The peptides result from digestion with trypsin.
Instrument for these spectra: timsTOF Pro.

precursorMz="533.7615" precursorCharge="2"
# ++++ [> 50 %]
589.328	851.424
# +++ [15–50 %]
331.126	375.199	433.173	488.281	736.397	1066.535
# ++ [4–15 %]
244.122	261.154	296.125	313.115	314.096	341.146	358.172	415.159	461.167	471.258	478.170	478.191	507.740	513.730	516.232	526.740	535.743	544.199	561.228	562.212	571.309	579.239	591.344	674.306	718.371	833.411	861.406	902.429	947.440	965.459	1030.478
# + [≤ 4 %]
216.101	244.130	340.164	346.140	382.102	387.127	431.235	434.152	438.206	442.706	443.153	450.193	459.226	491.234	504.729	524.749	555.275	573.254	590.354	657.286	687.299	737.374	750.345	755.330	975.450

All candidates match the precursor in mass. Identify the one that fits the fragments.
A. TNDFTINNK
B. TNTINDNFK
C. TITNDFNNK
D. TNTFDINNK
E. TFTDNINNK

A fits best.

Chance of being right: 99%
Explained peaks:
589.328 → y5
851.424 → y7
488.281 → y4
736.397 → y6
375.199 → y3
331.126 → b3
358.172 → y3-17
478.191 → b4
947.440 → y8-18
314.096 → b3-17
461.167 → b4-17
579.239 → b5
561.228 → b5-18
965.459 → y8
562.212 → b5-17
833.411 → y7-18
571.309 → y5-18
471.258 → y4-17
313.115 → b3-18
674.306 → b6-18
261.154 → y2
216.101 → b2
524.749 → prec-18(2+)
244.130 → y2-17